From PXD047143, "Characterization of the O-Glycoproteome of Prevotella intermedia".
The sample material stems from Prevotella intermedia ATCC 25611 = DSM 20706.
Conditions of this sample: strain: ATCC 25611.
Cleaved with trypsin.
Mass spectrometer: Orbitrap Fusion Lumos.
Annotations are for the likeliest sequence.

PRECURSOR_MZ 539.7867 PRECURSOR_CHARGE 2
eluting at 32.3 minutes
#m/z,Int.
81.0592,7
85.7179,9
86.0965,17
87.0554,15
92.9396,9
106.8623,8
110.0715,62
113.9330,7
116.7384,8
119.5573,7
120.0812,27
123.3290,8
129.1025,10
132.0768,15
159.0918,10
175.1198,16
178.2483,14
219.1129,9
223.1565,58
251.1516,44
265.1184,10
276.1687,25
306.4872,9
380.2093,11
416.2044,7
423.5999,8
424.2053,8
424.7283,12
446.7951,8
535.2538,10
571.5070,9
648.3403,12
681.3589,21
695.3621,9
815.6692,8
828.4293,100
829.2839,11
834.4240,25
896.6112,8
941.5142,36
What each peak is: y1 +R 175.1198, y2 +T 276.1687, y5 +YIE 681.3589, y6 +F 828.4293, y7 +L 941.5142, b2 +HL 251.1516, b3-H2O 380.2093, a2 223.1565, imm(L/I) 86.0965, imm(H) 110.0715, imm(F) 120.0812
Call: HLFYIETR
Match probability: 0.99
Modifications: none | Chemical formula: C51H75N13O13 | Theoretical neutral mass: 1077.5607 Da | Error: -1.7 ppm | Intensity explained: 59% | Order not shown by the fragments: Y4-E6